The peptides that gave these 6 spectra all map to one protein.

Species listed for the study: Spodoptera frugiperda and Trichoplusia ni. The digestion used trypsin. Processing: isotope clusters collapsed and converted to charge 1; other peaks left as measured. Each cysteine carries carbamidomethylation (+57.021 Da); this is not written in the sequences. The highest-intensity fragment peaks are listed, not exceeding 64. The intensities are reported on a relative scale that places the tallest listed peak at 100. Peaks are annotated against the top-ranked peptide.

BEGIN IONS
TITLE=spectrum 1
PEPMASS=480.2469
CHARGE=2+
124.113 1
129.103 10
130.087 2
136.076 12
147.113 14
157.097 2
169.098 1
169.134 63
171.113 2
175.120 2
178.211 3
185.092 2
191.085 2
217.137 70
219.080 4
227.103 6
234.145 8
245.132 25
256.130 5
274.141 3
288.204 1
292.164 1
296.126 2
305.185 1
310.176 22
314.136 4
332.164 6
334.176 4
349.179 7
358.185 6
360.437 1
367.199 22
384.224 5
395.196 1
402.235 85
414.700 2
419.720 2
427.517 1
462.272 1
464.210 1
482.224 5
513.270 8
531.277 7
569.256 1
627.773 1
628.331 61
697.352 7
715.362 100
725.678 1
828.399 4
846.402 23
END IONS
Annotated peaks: y1-H2O+ at 129.10; y1-NH3+ at 130.09; y1+ at 147.11; internal-SP-CO at 157.10; internal-PA at 169.10; internal-SP at 185.09; internal-MS-CO at 191.09; a2+ at 217.14; internal-MS at 219.08; internal-PE at 227.10; y2+ at 234.15; b2+ at 245.13; internal-PAS at 256.13; internal-SPE-H2O at 296.13; y3+ at 305.19; internal-SPE at 314.14; b3+ at 332.16; y7-H2O++ at 349.18; y7++ at 358.19; y4-H2O+ at 384.22; y4+ at 402.24; y8-H2O++ at 414.70; internal-PEPAS at 482.22; y5-H2O+ at 513.27; y5+ at 531.28; y6+ at 628.33; y7-H2O+ at 697.35; y7+ at 715.36; y8-H2O+ at 828.40; y8+ at 846.40
Peptide call: LMSPEPASK
Estimated confidence: very strong, 99%

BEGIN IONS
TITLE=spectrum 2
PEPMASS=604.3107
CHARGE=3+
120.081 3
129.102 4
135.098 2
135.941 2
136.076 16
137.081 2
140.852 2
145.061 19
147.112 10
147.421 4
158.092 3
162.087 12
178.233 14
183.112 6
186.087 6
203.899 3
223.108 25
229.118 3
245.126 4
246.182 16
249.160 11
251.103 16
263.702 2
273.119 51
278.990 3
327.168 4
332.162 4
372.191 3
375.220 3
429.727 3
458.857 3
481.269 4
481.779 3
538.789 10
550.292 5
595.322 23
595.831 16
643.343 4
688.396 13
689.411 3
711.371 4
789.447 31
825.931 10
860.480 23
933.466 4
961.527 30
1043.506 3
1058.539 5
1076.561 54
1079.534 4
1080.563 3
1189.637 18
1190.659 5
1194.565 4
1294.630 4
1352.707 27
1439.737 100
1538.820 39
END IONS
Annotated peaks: y1-H2O+ at 129.10; immonium Y at 136.08; immonium Y M+1 at 137.08; b2+ at 145.06; y1+ at 147.11; internal-GQ-CO at 158.09; internal-GQ at 186.09; internal-SY-CO at 223.11; internal-LD at 229.12; a3+ at 245.13; y2+ at 246.18; internal-SY at 251.10; b3+ at 273.12; b4+ at 372.19; y3+ at 375.22; y9++ at 481.27; y10++ at 538.79; y11++ at 595.32; y6+ at 688.40; y13-H2O++ at 711.37; y7+ at 789.45; y8+ at 860.48; y9+ at 961.53; y10-H2O+ at 1058.54; y10+ at 1076.56; y11+ at 1189.64; y12+ at 1352.71; y13+ at 1439.74; y14+ at 1538.82
Peptide call: SGQVSYLDTATGKQEVK
Estimated confidence: very strong, 99%

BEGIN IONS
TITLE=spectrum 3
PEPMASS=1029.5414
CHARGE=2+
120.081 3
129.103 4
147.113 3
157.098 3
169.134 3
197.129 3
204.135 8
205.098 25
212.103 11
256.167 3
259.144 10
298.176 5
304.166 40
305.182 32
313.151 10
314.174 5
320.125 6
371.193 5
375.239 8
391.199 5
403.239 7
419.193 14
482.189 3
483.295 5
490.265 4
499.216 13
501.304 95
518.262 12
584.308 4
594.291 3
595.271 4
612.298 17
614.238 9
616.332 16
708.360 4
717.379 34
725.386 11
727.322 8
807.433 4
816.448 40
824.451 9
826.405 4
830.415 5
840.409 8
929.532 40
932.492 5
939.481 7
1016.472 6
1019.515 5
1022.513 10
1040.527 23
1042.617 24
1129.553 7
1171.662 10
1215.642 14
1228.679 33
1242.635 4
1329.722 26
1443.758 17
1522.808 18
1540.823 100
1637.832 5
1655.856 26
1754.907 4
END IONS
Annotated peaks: immonium F at 120.08; y1-H2O+ at 129.10; y1+ at 147.11; internal-GV at 157.10; internal-PV-CO at 169.13; internal-PV at 197.13; y2+ at 204.14; b2+ at 205.10; internal-PN at 212.10; internal-GVV at 256.17; internal-PVT at 298.18; b3+ at 304.17; y3+ at 305.18; internal-PNT at 313.15; internal-VVD at 314.17; internal-GVVD at 371.19; y5-H2O+ at 483.30; a5+ at 490.27; internal-PNTGE at 499.22; y5+ at 501.30; b5+ at 518.26; internal-PNTGEI at 612.30; y6+ at 616.33; y7+ at 717.38; y8+ at 816.45; y9+ at 929.53; b10+ at 1016.47; y10+ at 1042.62; b11+ at 1129.55; y11+ at 1171.66; y12+ at 1228.68; b12+ at 1242.64; y13+ at 1329.72; y15-H2O+ at 1522.81; y15+ at 1540.82; y16+ at 1655.86; y17+ at 1754.91
Peptide call: FGVVDPNTGEIIVTDPVTGK
Estimated confidence: very strong, 99%

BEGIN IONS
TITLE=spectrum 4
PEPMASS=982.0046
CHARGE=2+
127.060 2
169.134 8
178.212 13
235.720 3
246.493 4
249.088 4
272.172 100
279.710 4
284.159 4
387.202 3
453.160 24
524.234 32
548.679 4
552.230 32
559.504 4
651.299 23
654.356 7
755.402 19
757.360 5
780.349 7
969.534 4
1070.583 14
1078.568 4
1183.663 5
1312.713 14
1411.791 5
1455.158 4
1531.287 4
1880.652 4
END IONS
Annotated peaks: y2+ at 272.17; y3+ at 387.20; b4+ at 453.16; a5+ at 524.23; b5+ at 552.23; b6+ at 651.30; y6+ at 654.36; y7+ at 755.40; b7+ at 780.35; y9+ at 969.53; y10+ at 1070.58; y11+ at 1183.66; y12+ at 1312.71; y13+ at 1411.79
Peptide call: [-17.0265]-QEDPVVEITTITGPIDPR
Estimated confidence: very strong, 99%

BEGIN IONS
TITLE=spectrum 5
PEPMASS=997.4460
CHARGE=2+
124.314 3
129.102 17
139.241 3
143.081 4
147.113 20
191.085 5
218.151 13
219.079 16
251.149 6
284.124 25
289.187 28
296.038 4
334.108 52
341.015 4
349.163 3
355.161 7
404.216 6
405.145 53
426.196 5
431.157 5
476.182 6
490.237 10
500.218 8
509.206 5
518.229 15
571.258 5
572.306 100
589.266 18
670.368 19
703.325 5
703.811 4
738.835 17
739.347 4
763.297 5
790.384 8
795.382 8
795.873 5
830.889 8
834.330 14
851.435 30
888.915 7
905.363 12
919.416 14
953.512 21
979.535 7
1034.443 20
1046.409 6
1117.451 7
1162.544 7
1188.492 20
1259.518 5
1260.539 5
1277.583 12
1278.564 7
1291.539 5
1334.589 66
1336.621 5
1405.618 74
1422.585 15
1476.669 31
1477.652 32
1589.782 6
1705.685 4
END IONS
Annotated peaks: y1-H2O+ at 129.10; internal-AA at 143.08; y1+ at 147.11; a2+ at 191.09; y2+ at 218.15; b2+ at 219.08; internal-PAD at 284.12; y3+ at 289.19; b3+ at 334.11; internal-PADA at 355.16; y4+ at 404.22; b4+ at 405.15; internal-PADAA at 426.20; a5+ at 490.24; b5-H2O+ at 500.22; y10-NH3++ at 509.21; b5+ at 518.23; b6-H2O+ at 571.26; y6+ at 572.31; b6+ at 589.27; y14++ at 703.33; y15++ at 738.84; y8+ at 790.38; y16++ at 795.38; y17++ at 830.89; y9+ at 919.42; y10+ at 1034.44; y11+ at 1162.54; y12-NH3+ at 1260.54; y12+ at 1277.58; b13+ at 1291.54; y13+ at 1334.59; y14+ at 1405.62; b14+ at 1422.59; y15+ at 1476.67; b17+ at 1705.69
Peptide call: SMDALAAGDKDESMPADAAK
Estimated confidence: very strong, 99%

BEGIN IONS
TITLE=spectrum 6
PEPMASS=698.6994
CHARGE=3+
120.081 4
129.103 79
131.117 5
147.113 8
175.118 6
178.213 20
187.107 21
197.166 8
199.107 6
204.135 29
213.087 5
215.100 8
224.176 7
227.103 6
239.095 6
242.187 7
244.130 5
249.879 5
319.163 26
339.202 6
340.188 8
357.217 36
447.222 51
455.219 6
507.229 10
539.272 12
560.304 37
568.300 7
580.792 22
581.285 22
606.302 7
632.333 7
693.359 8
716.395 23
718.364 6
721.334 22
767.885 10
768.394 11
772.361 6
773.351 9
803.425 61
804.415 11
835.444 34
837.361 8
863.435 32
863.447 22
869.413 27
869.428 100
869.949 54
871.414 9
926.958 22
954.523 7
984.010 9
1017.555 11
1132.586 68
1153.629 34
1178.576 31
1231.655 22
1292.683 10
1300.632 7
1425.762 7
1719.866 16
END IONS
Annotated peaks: y1-H2O+ at 129.10; y1+ at 147.11; y2-NH3+ at 187.11; y2+ at 204.14; internal-DP at 213.09; b2-H2O+ at 224.18; b2+ at 242.19; internal-SGV at 244.13; y3+ at 319.16; b3-H2O+ at 339.20; b3-NH3+ at 340.19; b3+ at 357.22; y5+ at 447.22; internal-PSQGH at 507.23; b10++ at 539.27; y6+ at 560.30; b11-H2O++ at 580.79; b11-NH3++ at 581.29; internal-PSQGHV at 606.30; y8+ at 716.40; b14++ at 718.36; y16-H2O++ at 768.39; y9+ at 803.43; a8+ at 835.44; b8+ at 863.44; y19++ at 926.96; y11+ at 1017.56; y12+ at 1132.59; b11+ at 1178.58; y13+ at 1231.66; y18-H2O+ at 1719.87
Peptide call: KIDPSQGHVDTISGVLGADGK
Estimated confidence: very strong, 99%

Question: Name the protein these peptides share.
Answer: Protein 4.1 homolog isoform X1 (LOC113494423, A0A7E5VJS5, Trichoplusia ni).